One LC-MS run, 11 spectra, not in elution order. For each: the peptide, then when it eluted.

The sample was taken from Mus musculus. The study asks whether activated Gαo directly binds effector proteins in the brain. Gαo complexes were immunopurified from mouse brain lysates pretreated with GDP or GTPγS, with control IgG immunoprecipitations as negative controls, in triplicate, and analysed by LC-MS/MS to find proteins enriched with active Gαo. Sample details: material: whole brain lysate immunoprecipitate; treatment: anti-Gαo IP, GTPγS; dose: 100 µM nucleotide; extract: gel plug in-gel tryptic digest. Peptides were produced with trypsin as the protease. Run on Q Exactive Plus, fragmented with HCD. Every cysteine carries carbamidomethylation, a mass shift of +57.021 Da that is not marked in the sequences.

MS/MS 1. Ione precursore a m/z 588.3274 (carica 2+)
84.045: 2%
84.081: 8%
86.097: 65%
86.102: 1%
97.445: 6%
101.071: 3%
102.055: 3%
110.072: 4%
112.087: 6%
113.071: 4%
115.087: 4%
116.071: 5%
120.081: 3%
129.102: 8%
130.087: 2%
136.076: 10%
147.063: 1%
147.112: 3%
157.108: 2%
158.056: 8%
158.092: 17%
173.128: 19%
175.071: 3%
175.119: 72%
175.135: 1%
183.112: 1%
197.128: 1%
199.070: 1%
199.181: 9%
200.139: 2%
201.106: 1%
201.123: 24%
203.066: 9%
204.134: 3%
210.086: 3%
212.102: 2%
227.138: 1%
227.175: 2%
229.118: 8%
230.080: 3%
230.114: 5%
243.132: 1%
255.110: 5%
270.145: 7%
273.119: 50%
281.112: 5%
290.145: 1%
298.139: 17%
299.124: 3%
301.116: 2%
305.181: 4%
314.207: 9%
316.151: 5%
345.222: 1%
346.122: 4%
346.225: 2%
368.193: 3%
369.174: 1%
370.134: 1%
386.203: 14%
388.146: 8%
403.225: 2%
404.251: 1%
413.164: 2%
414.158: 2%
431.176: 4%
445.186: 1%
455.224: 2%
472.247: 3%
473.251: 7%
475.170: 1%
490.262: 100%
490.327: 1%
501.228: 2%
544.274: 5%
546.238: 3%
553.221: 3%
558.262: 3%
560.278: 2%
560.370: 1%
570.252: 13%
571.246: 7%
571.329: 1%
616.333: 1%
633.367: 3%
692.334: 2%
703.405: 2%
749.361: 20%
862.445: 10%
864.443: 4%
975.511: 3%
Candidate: SLLIGCQVTGK
Certainty: 0.99
Annotated peaks:
ion	m/z
imm. Q-NH3	84.05
imm. K-NH3	84.08
imm. L/I	86.10
imm. Q	101.07
y1-H2O	129.10
y1-NH3	130.09
y1	147.11
a2	173.13
b2-H2O	183.11
b2	201.12
y2	204.13
y3	305.18
b3	314.21
internal QVTG	386.20
y4	404.25
internal GCQV	445.19
y6	692.33
y7	749.36
y8	862.45
Elution time: 84.9 minutes

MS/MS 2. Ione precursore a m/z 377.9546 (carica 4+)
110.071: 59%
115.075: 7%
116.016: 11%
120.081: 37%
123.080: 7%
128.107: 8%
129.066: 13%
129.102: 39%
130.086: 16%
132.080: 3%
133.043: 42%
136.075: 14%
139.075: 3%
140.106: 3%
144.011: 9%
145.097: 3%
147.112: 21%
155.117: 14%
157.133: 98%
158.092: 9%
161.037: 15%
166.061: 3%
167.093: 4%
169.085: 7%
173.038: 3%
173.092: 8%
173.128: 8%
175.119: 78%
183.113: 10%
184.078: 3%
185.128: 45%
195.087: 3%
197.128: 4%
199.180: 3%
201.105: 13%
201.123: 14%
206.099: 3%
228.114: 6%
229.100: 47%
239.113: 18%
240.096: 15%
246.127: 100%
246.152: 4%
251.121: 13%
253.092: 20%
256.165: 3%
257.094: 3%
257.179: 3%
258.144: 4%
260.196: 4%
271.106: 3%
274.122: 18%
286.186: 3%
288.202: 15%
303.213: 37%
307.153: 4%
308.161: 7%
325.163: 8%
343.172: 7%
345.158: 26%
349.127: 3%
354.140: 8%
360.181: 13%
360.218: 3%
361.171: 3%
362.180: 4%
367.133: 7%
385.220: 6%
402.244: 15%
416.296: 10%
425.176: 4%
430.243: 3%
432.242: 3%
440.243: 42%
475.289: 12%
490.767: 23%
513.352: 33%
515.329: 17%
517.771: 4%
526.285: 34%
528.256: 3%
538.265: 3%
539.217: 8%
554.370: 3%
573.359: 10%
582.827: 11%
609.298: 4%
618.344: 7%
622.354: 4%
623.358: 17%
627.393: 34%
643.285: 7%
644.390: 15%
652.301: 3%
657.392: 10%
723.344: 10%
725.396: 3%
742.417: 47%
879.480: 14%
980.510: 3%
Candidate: CLALATHDNPLKR
Certainty: 0.99
Annotated peaks:
ion	m/z
imm. H	110.07
a1	133.04
internal AT-CO	145.10
internal LA-CO	157.13
y1-NH3	158.09
internal AT	173.09
y1	175.12
internal LA	185.13
internal TH	239.11
a2	246.13
internal HD	253.09
internal ALA	256.17
y4^2+	257.18
b2	274.12
y2-NH3	286.19
y2	303.21
b3	345.16
internal THD	354.14
internal HDN	367.13
y3	416.30
internal ATHD	425.18
y7^2+	440.24
y8^2+	490.77
y4	513.35
y9-NH3^2+	517.77
y9^2+	526.29
y10^2+	582.83
y11^2+	618.34
y5	627.39
y6-NH3	725.40
y6	742.42
y7	879.48
Elution time: 69.9 minutes

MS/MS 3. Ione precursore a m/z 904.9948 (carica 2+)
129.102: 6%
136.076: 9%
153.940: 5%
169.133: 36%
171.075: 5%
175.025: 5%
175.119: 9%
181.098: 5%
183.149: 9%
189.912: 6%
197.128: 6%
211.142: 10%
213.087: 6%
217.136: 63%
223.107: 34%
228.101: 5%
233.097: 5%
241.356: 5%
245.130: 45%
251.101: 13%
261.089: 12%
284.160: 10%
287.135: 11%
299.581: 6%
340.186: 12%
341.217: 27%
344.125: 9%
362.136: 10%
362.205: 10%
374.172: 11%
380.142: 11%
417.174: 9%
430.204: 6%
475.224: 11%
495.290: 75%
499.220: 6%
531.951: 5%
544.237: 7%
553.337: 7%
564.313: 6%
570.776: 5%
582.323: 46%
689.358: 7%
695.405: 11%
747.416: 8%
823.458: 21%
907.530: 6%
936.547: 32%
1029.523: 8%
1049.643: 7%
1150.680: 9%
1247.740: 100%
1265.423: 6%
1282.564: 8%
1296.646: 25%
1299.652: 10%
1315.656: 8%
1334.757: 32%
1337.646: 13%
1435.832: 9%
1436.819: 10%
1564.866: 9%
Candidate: IMETSPTLLQISPGPPK
Certainty: 0.99
Annotated peaks:
ion	m/z
y1-H2O	129.10
a2	217.14
internal ME-CO	233.10
b2	245.13
internal ME	261.09
y3	341.22
internal MET-H2O	344.13
internal MET	362.14
b3	374.17
b4	475.22
y5	495.29
b5-H2O	544.24
y6-H2O	564.31
y6	582.32
y7	695.41
y8	823.46
y9	936.55
y10	1049.64
y11	1150.68
y12	1247.74
y13	1334.76
y14	1435.83
y15	1564.87
Elution time: 120.6 minutes

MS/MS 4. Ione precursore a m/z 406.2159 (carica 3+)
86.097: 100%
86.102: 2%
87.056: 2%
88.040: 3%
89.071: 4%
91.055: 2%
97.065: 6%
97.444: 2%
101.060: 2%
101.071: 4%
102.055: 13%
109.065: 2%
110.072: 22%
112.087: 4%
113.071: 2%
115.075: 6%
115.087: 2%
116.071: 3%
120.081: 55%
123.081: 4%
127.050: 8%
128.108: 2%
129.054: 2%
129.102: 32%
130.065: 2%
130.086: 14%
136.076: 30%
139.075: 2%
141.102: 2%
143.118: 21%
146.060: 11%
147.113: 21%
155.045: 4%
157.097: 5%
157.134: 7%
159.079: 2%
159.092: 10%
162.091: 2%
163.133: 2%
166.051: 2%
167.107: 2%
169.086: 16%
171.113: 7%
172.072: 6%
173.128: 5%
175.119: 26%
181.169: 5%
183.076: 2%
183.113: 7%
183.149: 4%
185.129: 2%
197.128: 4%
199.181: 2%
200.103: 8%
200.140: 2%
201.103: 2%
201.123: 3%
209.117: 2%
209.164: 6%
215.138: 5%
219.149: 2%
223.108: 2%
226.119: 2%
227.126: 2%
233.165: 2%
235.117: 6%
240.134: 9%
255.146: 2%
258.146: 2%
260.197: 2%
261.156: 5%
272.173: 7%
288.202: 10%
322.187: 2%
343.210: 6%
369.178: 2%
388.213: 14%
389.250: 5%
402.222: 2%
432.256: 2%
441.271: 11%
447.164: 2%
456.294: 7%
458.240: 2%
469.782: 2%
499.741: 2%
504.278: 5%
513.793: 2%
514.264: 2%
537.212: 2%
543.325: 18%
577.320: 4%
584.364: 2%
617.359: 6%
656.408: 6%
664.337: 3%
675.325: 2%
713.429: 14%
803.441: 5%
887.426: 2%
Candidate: GNLEWLDKNK
Certainty: 0.99
Annotated peaks:
ion	m/z
imm. L/I	86.10
imm. N	87.06
imm. D	88.04
imm. E	102.06
y1-H2O	129.10
y1-NH3	130.09
y1	147.11
b2-NH3	155.05
imm. W	159.09
b2	172.07
y2	261.16
y3	389.25
y6^2+	402.22
y4	504.28
y5	617.36
y6	803.44
Elution time: 75.1 minutes

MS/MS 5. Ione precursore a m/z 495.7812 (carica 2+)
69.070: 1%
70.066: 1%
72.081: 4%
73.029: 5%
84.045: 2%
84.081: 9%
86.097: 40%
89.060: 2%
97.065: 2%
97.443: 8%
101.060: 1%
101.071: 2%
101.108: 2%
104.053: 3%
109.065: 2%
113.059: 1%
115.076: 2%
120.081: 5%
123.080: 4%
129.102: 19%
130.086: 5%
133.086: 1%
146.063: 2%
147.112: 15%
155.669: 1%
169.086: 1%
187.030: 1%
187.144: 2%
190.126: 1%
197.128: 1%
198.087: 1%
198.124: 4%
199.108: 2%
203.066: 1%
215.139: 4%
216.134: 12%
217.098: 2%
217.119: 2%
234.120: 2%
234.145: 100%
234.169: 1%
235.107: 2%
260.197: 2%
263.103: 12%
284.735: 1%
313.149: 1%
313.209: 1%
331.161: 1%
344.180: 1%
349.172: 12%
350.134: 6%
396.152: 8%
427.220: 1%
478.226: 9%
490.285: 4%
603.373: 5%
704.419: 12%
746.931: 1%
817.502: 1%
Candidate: (ac)-MITLTELK
Certainty: 0.99
Annotated peaks:
ion	m/z
imm. E-H2O	84.05
imm. K-NH3	84.08
imm. L/I	86.10
imm. K	101.11
imm. M	104.05
y1-H2O	129.10
y1-NH3	130.09
a1	146.06
y1	147.11
y2	260.20
internal LTE	344.18
y4	490.29
y5	603.37
y6	704.42
y7	817.50
Elution time: 146.4 minutes

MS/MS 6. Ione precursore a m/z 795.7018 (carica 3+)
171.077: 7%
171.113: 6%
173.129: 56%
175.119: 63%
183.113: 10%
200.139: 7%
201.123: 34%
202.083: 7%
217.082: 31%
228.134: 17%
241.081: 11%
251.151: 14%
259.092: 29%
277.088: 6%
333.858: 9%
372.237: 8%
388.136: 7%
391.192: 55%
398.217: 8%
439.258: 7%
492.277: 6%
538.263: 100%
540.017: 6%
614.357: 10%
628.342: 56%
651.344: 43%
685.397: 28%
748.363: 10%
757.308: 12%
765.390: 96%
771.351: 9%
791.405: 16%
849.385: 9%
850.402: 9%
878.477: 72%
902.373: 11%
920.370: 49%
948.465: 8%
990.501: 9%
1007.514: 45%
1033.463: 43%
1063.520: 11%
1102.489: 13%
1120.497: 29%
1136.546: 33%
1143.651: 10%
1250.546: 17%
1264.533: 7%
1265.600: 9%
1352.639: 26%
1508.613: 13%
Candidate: TVMAHGCYLSEEELNIFSER
Certainty: 0.99
Annotated peaks:
ion	m/z
a2	173.13
y1	175.12
b2-H2O	183.11
internal LN-CO	200.14
b2	201.12
internal SE	217.08
internal LN	228.13
internal EE-H2O	241.08
internal EE	259.09
internal EEE	388.14
y3	391.19
y4	538.26
y5	651.34
y6-NH3	748.36
b7	757.31
y6	765.39
y7	878.48
b8-H2O	902.37
b8	920.37
y8-NH3	990.50
y8	1007.51
b9	1033.46
b10-H2O	1102.49
b10	1120.50
y9	1136.55
y10	1265.60
y11	1352.64
Elution time: 133.7 minutes

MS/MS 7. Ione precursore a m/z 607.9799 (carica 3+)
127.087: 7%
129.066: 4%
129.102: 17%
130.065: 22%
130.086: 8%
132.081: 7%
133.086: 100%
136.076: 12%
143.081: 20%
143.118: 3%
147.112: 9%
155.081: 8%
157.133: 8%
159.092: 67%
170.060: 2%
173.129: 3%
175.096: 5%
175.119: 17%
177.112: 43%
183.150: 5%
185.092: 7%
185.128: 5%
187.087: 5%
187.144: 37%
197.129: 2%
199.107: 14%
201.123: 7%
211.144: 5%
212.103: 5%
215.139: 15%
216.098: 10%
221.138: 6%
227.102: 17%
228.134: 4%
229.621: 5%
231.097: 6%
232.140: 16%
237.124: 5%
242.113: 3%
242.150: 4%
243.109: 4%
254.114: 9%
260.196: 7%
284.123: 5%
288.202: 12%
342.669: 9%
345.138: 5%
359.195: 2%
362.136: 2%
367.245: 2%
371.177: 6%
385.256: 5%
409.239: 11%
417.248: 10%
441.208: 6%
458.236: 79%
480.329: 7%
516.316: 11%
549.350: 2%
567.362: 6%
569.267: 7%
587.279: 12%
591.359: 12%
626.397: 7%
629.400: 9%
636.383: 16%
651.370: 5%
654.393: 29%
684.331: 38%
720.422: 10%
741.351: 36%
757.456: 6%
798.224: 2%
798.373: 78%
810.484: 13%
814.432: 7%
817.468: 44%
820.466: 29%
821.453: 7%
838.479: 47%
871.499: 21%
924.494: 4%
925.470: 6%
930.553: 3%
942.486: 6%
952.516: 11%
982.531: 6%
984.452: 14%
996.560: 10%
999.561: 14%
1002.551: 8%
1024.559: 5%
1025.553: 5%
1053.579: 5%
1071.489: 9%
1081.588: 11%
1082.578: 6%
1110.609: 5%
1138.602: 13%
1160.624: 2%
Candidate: RPLLSSPSWGGPEPEGR
Certainty: 0.99
Annotated peaks:
ion	m/z
internal GP-CO	127.09
internal GP	155.08
imm. W	159.09
internal LS-CO	173.13
y1	175.12
internal PL-CO	183.15
internal SP	185.09
internal PE-CO	199.11
internal LS	201.12
internal PL	211.14
internal GGP	212.10
internal PE	227.10
y4^2+	229.62
y2	232.14
internal GPE	284.12
y6^2+	342.67
b3	367.25
y7^2+	371.18
y4-NH3	441.21
y4	458.24
b4	480.33
b5-H2O	549.35
b5	567.36
y5-H2O	569.27
y5	587.28
a6	626.40
b6-H2O	636.38
b6	654.39
y6	684.33
y7	741.35
y8	798.37
a8	810.48
b8-H2O	820.47
b8-NH3	821.45
b8	838.48
y9	984.45
a9	996.56
b9	1024.56
b9 iso1	1025.55
a10	1053.58
y10	1071.49
b10	1081.59
a11	1110.61
b11	1138.60
Elution time: 95.4 minutes

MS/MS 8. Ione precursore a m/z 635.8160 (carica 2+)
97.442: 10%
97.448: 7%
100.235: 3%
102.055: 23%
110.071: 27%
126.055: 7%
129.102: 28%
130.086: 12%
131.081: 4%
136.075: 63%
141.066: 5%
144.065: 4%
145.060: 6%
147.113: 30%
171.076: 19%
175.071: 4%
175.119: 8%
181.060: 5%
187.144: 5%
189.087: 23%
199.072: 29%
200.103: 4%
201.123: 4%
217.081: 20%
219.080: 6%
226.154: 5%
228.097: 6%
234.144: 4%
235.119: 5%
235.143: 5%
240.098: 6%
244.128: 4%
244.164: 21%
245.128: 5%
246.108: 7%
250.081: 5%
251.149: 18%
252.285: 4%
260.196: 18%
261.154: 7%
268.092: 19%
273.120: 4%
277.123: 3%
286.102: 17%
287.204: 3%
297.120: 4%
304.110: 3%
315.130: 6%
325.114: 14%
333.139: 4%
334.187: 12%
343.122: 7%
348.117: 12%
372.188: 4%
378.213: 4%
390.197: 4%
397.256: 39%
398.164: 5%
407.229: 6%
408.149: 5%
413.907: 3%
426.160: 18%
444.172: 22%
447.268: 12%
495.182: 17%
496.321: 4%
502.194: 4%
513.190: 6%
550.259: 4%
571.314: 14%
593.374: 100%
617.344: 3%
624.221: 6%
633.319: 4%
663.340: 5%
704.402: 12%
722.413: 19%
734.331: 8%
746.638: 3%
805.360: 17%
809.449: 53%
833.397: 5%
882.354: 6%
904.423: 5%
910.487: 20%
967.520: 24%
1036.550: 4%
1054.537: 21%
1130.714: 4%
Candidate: ESSGTSEPVHLK
Certainty: 0.99
Annotated peaks:
ion	m/z
a1	102.06
imm. H	110.07
y1-H2O	129.10
y1-NH3	130.09
internal SG	145.06
y1	147.11
internal SS	175.07
a2	189.09
b2-H2O	199.07
b2	217.08
internal SGT-H2O	228.10
internal SGT	246.11
internal HL	251.15
y2	260.20
b3-H2O	286.10
b3	304.11
internal SSGT	333.14
internal PVH	334.19
b4-H2O	343.12
y3	397.26
b5-H2O	444.17
internal PVHL	447.27
y4	496.32
y5	593.37
y6-H2O	704.40
y6	722.41
y7	809.45
y8	910.49
y9	967.52
y10-H2O	1036.55
y10	1054.54
Elution time: 41.1 minutes

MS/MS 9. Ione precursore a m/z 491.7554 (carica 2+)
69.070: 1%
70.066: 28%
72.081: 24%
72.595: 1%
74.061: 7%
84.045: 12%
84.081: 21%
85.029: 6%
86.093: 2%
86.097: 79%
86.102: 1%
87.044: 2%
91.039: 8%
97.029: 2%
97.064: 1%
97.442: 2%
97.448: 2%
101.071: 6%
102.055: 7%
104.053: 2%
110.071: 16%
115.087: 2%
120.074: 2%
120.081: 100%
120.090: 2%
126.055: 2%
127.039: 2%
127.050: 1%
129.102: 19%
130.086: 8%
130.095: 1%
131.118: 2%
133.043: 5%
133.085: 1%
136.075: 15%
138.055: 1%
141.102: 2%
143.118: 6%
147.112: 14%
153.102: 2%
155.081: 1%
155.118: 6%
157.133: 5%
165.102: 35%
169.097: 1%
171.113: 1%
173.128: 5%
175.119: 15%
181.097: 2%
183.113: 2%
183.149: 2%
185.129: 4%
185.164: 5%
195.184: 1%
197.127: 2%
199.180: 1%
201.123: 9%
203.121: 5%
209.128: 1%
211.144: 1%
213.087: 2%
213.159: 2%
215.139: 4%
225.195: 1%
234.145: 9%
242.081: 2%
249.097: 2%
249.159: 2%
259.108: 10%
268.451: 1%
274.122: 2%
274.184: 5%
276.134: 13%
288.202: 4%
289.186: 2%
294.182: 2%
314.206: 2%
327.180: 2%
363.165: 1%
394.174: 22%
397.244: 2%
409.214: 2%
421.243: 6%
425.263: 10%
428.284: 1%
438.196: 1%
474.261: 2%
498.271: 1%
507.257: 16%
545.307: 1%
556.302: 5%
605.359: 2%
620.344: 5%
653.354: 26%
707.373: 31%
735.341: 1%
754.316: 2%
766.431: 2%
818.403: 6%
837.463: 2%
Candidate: FQSIICSK
Certainty: 0.99
Annotated peaks:
ion	m/z
imm. Q-NH3	84.05
imm. K-NH3	84.08
imm. L/I	86.10
imm. Q	101.07
imm. F	120.08
y1-H2O	129.10
y1-NH3	130.09
imm. C(cam)	133.04
y1	147.11
internal SI-CO	173.13
internal SI-H2O	183.11
internal SI	201.12
y2	234.15
b2-NH3	259.11
internal IC	274.12
b2	276.13
internal SII	314.21
b3	363.17
y3	394.17
y7-H2O^2+	409.21
y4	507.26
y5	620.34
y6	707.37
y7-NH3	818.40
Elution time: 70.1 minutes

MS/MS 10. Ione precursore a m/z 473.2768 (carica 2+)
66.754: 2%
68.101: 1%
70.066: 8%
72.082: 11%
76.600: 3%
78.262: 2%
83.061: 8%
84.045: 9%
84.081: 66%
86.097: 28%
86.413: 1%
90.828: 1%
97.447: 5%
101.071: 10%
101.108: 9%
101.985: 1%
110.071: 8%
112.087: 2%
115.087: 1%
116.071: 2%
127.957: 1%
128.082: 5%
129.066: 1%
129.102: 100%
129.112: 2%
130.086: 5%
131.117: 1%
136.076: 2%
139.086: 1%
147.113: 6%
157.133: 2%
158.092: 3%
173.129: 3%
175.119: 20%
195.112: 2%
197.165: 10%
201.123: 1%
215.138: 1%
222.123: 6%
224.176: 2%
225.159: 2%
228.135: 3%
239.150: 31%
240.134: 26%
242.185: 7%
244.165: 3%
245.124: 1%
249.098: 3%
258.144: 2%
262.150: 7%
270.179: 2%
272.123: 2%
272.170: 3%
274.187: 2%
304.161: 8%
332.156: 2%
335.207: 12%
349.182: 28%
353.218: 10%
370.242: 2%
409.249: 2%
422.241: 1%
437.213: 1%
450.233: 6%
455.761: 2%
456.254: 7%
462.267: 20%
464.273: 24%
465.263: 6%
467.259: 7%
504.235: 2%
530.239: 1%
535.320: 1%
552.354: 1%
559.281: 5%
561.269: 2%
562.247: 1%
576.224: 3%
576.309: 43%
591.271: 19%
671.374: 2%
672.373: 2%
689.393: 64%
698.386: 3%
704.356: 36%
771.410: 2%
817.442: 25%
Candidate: QKLNLSSR
Certainty: 0.90
Annotated peaks:
ion	m/z
imm. Q-NH3	84.05
imm. K-NH3	84.08
imm. L/I	86.10
a1	101.07
imm. K	101.11
imm. R-NH3	112.09
imm. R	129.11
y1-NH3	158.09
internal LS-CO	173.13
y1	175.12
internal LS	201.12
internal LN	228.14
b2-H2O	239.15
b2-NH3	240.13
internal KL	242.19
y2-NH3	245.12
y2	262.15
y3-NH3	332.16
y3	349.18
b3-NH3	353.22
b3	370.24
y7^2+	409.25
y4	462.27
parent-H2O^2+	464.27
b4-NH3	467.26
y5-NH3	559.28
y5	576.31
y6-NH3	672.37
y6	689.39
Elution time: 35.5 minutes

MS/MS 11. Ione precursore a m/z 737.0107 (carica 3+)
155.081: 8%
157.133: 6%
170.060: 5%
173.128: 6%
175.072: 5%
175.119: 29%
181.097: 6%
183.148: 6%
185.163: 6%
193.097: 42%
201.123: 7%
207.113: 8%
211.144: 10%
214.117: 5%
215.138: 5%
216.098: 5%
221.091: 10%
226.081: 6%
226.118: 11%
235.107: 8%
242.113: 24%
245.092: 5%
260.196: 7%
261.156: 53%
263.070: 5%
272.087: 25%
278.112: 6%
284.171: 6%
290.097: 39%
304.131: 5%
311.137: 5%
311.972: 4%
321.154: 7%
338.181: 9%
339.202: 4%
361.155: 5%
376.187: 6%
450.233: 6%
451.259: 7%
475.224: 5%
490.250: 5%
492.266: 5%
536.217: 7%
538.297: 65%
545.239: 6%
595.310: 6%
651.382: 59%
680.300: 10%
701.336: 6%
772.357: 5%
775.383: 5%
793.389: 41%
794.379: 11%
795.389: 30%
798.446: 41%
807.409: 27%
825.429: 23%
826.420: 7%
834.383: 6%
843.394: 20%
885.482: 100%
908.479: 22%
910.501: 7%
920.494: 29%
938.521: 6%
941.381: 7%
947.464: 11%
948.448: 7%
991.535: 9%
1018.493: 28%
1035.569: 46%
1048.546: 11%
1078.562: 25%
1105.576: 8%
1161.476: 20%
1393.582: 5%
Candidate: GYGICHGTSGNGYSFLSLYR
Certainty: 0.99
Annotated peaks:
ion	m/z
y1	175.12
a2	193.10
b2	221.09
b3	278.11
y2-NH3	321.15
y2	338.18
y4	538.30
y5	651.38
y6	798.45
y7	885.48
y8	1048.55
y9	1105.58
b12	1161.48
Elution time: 127.1 minutes